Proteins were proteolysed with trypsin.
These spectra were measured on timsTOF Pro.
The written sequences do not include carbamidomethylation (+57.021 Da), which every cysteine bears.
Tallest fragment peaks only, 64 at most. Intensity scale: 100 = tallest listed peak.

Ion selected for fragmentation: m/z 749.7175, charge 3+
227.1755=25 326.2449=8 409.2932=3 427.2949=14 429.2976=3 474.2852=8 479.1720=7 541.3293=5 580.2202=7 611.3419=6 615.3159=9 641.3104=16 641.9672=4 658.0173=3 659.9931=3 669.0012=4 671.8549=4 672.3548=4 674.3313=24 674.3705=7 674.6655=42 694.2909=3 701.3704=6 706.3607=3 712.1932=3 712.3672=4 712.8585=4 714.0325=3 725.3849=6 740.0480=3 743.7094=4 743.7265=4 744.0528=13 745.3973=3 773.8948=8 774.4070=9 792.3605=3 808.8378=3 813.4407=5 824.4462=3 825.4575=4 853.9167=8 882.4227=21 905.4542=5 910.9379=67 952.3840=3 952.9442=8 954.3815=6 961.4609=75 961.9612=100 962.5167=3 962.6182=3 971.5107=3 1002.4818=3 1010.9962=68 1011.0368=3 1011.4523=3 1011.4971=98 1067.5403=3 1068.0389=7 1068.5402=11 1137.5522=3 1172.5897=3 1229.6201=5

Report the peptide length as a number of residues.
Residue count: 20.

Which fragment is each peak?
474.2852 y3 | 611.3419 y4 | 725.3849 y5 | 824.4462 y6 | 971.5107 y7 | 1172.5897 y9 | 1229.6201 y10 | 615.3159 y10++ | 671.8549 y11++ | 745.3973 y12++ | 773.8948 y13++ | 853.9167 y14++ | 882.4227 y15++ | 910.9379 y16++ | 961.4609 y17++ | 641.3104 y17+++ | 1010.9962 y18++ | 674.3313 y18+++ | 1067.5403 y19++ | 227.1755 b2 | 326.2449 b3 | 427.2949 b4 | 541.3293 b6 | 701.3704 b7 | 905.4542 b9 | 1068.5402 y8-NH3 | 952.9442 y17-NH3++ | 1002.4818 y18-NH3++ | 743.7094 precursor-H2O+++ | 744.0528 precursor-NH3+++ | 672.3548 y11++ M+1 | 674.6655 y18+++ M+1 | 961.9612 y17++ M+1 | 1011.4971 y18++ M+1 | 1068.0389 y19++ M+1

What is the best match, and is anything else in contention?
LLVTGGCGFIGSNFVNHWLR (near certain)